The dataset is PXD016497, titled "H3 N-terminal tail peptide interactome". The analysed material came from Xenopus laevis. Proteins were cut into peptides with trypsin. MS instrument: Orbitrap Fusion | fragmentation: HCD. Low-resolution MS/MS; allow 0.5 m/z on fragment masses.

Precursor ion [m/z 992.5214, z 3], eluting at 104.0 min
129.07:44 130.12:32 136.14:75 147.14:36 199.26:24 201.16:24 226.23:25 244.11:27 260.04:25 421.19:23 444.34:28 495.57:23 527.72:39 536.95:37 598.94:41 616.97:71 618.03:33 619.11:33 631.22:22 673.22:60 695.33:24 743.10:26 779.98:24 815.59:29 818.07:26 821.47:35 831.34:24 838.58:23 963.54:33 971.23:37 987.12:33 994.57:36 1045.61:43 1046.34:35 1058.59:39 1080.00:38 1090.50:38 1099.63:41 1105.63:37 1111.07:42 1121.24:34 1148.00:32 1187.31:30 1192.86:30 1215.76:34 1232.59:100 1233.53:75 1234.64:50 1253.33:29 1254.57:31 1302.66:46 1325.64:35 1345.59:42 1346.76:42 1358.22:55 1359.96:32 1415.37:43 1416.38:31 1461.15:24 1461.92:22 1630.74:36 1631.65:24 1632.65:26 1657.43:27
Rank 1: RFQAQSLGTTYVYDIPEMFRQALIK, good
PTMs: none; Precursor mass error: +1.6 ppm; Observed mass: 2974.542 Da; Residues whose order the peaks leave open: R1-Q5, S6-L7, G8-T9, Y11-D14, P16-Q21, A22-L23
Peak identities: {"a1+ or y1-H2O+": 129.07, "immonium Y": 136.14, "y1+": 147.14, "y2+": 260.04, "y4+": 444.34, "b9++": 495.57, "y10++": 616.97, "b5+": 631.22, "b14++": 815.59, "b7+": 831.34, "b10+": 1090.50, "y10+": 1232.59, "y10+ isotope": 1233.53, "y11+": 1345.59, "y11+ isotope": 1346.76, "b24++": 1415.37, "b14+": 1630.74, "b14+ isotope": 1631.65}